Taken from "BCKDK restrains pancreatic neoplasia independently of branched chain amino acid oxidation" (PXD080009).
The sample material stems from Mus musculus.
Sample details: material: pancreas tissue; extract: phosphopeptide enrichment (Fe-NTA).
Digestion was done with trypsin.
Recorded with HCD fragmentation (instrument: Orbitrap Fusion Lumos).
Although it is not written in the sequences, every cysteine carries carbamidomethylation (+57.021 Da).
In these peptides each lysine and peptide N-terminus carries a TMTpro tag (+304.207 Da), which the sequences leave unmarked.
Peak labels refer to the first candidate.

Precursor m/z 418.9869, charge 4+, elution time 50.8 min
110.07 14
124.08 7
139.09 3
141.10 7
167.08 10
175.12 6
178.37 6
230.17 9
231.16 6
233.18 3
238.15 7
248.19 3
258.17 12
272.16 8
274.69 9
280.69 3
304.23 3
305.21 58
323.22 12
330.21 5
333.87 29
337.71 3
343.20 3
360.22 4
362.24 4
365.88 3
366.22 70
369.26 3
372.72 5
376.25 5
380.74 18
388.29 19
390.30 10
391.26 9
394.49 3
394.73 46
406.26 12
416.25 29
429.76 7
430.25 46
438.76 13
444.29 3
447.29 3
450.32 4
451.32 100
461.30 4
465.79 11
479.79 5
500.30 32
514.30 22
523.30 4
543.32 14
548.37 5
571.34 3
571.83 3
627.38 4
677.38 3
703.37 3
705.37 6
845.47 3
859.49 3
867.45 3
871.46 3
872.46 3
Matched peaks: b1^2 at 231.16, y2^2 at 274.69, intact tag at 305.21, b3^2 at 330.21, precursor-H3PO4^4 at 394.49, b4^2 at 394.73, b5^2 at 430.25, y1 at 451.32, b6^2 at 479.79, b7-H3PO4^2 at 514.30, y2 at 548.37, b5 at 859.49
Best hit: RPTEAVS[Phospho]PK
Reliability: almost certain
Lower-ranked matches: none found
Modifications: phosphorylation on S7; Molecular formula: C58[13C]14H124N15[15N]4O23P; Matched intensity: 40%; Cleavages seen: 7 of 8